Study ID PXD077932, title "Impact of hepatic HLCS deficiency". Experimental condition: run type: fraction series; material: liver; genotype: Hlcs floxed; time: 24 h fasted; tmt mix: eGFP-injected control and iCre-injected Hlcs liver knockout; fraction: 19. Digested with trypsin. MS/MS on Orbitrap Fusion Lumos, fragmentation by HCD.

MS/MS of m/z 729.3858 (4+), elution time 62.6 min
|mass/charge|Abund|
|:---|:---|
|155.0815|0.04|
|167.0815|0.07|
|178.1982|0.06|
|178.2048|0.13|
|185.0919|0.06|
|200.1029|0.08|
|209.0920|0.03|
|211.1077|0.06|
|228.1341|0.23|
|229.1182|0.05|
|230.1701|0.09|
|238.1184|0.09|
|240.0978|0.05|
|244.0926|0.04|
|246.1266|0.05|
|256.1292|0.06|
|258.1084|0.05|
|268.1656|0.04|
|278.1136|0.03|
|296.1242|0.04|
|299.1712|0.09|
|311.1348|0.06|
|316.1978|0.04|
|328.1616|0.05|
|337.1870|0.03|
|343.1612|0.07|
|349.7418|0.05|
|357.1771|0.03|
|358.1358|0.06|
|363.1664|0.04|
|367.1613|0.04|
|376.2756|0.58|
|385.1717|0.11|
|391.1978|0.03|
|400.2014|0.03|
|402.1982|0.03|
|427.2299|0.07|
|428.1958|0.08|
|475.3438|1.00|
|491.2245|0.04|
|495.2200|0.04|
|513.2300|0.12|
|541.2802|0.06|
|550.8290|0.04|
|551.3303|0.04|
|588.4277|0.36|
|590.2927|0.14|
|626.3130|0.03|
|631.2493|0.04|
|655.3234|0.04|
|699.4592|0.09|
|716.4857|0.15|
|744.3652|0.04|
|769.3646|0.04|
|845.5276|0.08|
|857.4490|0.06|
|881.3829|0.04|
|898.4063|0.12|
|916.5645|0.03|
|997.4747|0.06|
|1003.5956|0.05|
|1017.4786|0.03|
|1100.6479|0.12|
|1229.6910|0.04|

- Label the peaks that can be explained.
  int(PG) = 155.0815 | int(PS-H2O) = 167.0815 | int(PS) = 185.0919 | int(QA) = 200.1029 | b2-NH3+ = 211.1077 | b2+ = 228.1341 | int(EV) = 229.1182 | whole tag = 230.1701 | int(PSA-H2O) = 238.1184 | int(EQ-H2O) = 240.0978 | int(NE) = 244.0926 | int(PSA) = 256.1292 | int(EQ) = 258.1084 | int(PGI) = 268.1656 | b3+ = 299.1712 | int(QAQ) = 328.1616 | int(NEV) = 343.1612 | int(NNE) = 358.1358 | int(AQY) = 363.1664 | y1+ = 376.2756 | int(EPSA) = 385.1717 | b4+ = 427.2299 | int(PGIC(cam)) = 428.1958 | y2+ = 475.3438 | int(QAQY) = 491.2245 | int(PSAEQ) = 513.2300 | int(PGIC(cam)I) = 541.2802 | y8++ = 550.8290 | y8++ M+1 = 551.3303 | y3+ = 588.4277 | b5+ = 590.2927 | int(PSAEQI) = 626.3130 | int(PGIC(cam)IN) = 655.3234 | y4-NH3+ = 699.4592 | y4+ = 716.4857 | b7+ = 744.3652 | y5+ = 845.5276 | b8+ = 857.4490 | y6+ = 916.5645 | y7+ = 1003.5956 | b9+ = 1017.4786 | y8+ = 1100.6479 | y9+ = 1229.6910

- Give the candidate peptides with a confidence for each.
  * VQAQYPGIC(cam)INNEVVEPSAEQIVK(tmt), 99%

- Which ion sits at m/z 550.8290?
  At m/z 550.8290 the ion is y8++, which denotes the last 8 residues (PSAEQIVK), charge 2+.

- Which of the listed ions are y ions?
  y1, y2, y3, y4, y5, y6, y7, y8 and y9.